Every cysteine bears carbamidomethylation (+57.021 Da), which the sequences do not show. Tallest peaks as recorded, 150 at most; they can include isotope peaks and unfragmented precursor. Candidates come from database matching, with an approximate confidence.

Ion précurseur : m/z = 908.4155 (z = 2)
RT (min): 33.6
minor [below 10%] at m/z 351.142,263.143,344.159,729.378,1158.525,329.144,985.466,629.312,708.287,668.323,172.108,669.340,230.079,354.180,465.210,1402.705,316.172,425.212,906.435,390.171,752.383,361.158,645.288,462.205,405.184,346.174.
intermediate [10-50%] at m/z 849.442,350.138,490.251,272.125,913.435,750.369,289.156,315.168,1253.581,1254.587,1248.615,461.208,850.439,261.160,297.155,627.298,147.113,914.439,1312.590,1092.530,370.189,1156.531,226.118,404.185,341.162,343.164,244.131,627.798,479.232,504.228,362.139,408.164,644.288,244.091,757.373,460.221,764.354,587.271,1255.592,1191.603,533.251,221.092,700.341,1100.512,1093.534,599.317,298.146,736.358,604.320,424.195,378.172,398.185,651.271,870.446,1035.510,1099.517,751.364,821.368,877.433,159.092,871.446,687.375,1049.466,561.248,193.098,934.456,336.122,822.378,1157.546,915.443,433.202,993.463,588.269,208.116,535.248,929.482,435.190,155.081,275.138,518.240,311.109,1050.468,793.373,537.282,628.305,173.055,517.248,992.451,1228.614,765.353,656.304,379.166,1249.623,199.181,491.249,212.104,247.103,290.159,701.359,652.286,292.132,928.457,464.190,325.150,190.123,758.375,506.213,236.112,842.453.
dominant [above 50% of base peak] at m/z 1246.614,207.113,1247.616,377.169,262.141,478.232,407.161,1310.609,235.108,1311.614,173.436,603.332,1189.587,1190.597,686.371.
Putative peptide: YADGVGPGWYM(ox)LIDDK, 99%
PTMs: oxidation on M11
Chemical formula: C83H118N18O26S
Calculated mass: 1814.8185 Da
Error: -1.2 ppm
Matched intensity: 56%
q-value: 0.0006
Protein: glycerophosphodiester phosphodiesterase (glpQ, D5REY0)
Location: 267-282
Organism: Fusobacterium nucleatum
Order not shown by the fragments: Y1-A2
Fragment annotation: 147.113: y1 +K | 262.141: y2 +D | 377.169: y3 +D | 490.251: y4 +I | 603.332: y5 +L | 750.369: y6 +M(ox) | 913.435: y7 +Y | 1099.517: y8 +W | 1156.531: y9 +G | 1253.581: y10 +P | 627.298: y10^2 | 1310.609: y11 +G | 235.108: b2 +YA | 350.138: b3 +D | 407.161: b4 +G | 244.131: y2-18 | 686.371: y6-64 | 849.442: y7-64 | 1035.510: y8-64 | 1189.587: y10-64 | 1246.614: y11-64 | 1402.705: y13-64 | 207.113: a2 | 212.104: internal-GPG | 244.091: internal-ADG | 272.125: internal-DGV | 329.144: internal-DGVG | 341.162: internal-PGW | 343.164: internal-ADGV | 398.185: internal-GPGW | 504.228: internal-PGWY | 159.092: imm W | 208.116: a2+i | 236.112: b2+i | 263.143: y2+i | 351.142: b3+i | 378.172: y3+i | 408.164: b4+i | 627.798: y10^2+i | 628.305: y10^2+2i | 687.375: y6-64+i | 850.439: y7-64+i | 914.439: y7+i | 915.443: y7+2i | 1100.512: y8+i | 1190.597: y10-64+i | 1191.603: y10-64+2i | 1247.616: y11-64+i | 1248.615: y11-64+2i | 1249.623: y11-64+3i | 1254.587: y10+i | 1255.592: y10+2i | 1311.614: y11+i

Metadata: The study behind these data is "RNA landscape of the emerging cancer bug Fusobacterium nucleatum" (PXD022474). Sample organism: Fusobacterium nucleatum subsp. nucleatum ATCC 23726. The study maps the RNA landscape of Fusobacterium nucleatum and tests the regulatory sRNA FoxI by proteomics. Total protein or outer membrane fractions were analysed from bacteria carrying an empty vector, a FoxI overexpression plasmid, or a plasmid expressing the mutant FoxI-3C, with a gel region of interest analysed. Sample conditions: strain: ATCC 23726. Enzymatic digestion was performed using trypsin. Acquisition: HCD on Orbitrap Fusion.